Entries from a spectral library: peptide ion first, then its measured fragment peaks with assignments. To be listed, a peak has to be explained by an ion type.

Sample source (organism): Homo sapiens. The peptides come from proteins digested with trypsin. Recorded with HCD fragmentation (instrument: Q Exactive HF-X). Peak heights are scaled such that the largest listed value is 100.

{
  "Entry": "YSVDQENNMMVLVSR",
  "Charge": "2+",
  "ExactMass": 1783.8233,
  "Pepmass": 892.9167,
  "mz": [136.075,159.113,175.119,187.107,215.102,223.107,233.091,244.093,245.124,251.102,258.108,262.150,302.133,332.159,343.160,350.172,361.219,373.135,447.185,465.192,474.302,523.764,573.371,651.814,704.410,722.298,835.447,883.912,949.493,1063.539,1175.549,1192.577,1303.601,1320.641,1418.648,1435.667,1534.732,1535.742],
  "intensity": [62,20,28,19,9,30,28,24,6,53,6,100,13,31,9,6,58,8,5,18,88,11,41,9,52,5,31,6,35,67,8,59,17,28,7,54,5,6],
  "ion": ["immonium Y","internal SV-CO","y1","internal SV","internal VD","a2","b2-H2O","internal DQ","y2-NH3","b2","internal QE","y2","internal SVD","b3-H2O","internal VDQ","b3","y3","internal DQE","b4-H2O","b4","y4","y9-NH3^2","y5","y11-H2O^2","y6","b6","y7","p-H2O^2","y8","y9","y10-NH3","y10","y11-NH3","y11","y12-NH3","y12","y13","y13 isotope"]
}
Probability correct: 99%

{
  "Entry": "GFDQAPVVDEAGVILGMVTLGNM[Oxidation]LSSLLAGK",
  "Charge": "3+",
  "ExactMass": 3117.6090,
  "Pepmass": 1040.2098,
  "mz": [244.092,275.171,284.195,296.195,315.127,320.123,388.256,391.159,411.225,448.179,491.220,501.204,501.337,502.194,519.220,540.263,588.367,611.299,675.407,715.334,767.391,788.477,814.406,1042.589,1049.570,1050.579,1106.586,1219.658,1285.600,1320.718,1398.673,1607.844],
  "intensity": [34,97,11,10,11,31,40,19,26,17,16,14,11,37,78,10,19,18,28,15,39,19,30,40,27,30,100,32,29,51,12,25],
  "ion": ["internal DQ","y3","internal ILG","internal PVV","internal DQA","b3","y4","internal FDQ","internal PVVD","b4","a5","b5-H2O","y5","b5-NH3","b5","internal PVVDE","y6","internal PVVDEA","y7","b7","y15-NH3^2","y8","b8","y11-CH4SO","y10","y10 isotope","y11","y12","b13","y13","b14","y16"]
}
Probability correct: 99%

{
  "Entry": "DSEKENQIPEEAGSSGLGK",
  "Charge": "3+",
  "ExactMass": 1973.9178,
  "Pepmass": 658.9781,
  "mz": [147.113,175.072,203.066,204.135,356.146,416.176,516.252,605.321,676.365,703.293,805.405,814.319,831.346,927.399,934.451,944.432,1031.501],
  "intensity": [13,11,9,9,17,15,59,27,21,12,26,15,52,19,15,15,100],
  "ion": ["y1","a2","b2","y2","internal PEE","b7^2","y11^2","y7","y8","b6","y9","b7-NH3","b7","b8-NH3","y10","b8","y11"]
}
Probability correct: 99%